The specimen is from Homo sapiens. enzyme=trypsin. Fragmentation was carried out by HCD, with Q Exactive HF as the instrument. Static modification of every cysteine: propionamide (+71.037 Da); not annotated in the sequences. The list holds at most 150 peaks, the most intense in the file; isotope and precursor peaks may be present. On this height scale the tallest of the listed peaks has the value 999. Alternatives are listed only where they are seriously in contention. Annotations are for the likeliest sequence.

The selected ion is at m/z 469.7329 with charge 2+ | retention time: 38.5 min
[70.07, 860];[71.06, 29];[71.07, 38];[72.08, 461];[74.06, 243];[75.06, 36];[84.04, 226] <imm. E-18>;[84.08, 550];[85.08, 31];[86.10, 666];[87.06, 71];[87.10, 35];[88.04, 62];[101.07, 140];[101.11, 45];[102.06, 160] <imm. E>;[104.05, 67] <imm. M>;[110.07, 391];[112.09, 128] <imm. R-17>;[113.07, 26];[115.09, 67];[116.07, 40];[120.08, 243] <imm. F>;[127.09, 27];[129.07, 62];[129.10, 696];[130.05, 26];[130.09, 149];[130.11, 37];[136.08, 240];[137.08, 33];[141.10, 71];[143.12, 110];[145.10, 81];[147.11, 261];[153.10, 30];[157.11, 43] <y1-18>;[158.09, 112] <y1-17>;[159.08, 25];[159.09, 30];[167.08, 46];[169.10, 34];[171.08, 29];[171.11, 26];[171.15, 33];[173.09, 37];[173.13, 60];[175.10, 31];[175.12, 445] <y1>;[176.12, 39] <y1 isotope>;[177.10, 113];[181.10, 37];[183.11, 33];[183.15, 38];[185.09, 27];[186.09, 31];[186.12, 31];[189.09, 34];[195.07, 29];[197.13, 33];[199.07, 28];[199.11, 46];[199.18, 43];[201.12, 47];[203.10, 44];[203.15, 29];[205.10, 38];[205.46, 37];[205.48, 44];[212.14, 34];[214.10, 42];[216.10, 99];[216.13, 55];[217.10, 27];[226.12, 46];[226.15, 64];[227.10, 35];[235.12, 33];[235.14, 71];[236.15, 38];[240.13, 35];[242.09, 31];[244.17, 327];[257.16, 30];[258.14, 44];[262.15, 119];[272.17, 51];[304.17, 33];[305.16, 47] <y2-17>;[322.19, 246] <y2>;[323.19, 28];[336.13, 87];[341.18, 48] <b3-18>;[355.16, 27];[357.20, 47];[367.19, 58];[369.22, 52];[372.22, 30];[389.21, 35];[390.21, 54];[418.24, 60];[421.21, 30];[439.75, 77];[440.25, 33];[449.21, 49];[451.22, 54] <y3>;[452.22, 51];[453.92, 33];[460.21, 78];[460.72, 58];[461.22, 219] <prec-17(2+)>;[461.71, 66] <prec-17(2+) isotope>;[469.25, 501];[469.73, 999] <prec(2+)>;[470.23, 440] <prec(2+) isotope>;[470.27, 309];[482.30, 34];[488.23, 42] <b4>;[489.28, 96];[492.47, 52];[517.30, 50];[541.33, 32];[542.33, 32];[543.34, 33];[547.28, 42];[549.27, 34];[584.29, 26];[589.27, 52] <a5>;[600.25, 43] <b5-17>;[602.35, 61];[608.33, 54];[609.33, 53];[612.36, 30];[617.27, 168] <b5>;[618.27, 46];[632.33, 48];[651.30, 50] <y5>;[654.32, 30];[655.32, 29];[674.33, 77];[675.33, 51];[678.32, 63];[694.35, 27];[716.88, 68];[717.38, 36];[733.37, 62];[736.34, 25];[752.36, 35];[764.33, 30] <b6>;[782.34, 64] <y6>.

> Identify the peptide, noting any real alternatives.
RMAEEFR [98%]

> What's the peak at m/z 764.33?
For m/z 764.33, the assignment is b6: the first 6 residues (RMAEEF), charge 1+.

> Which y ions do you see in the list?
y1, y2, y3, y5 and y6.

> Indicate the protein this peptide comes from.
DNA-directed RNA polymerase II subunit RPB1 (POLR2A, P24928), residues 1053 to 1059.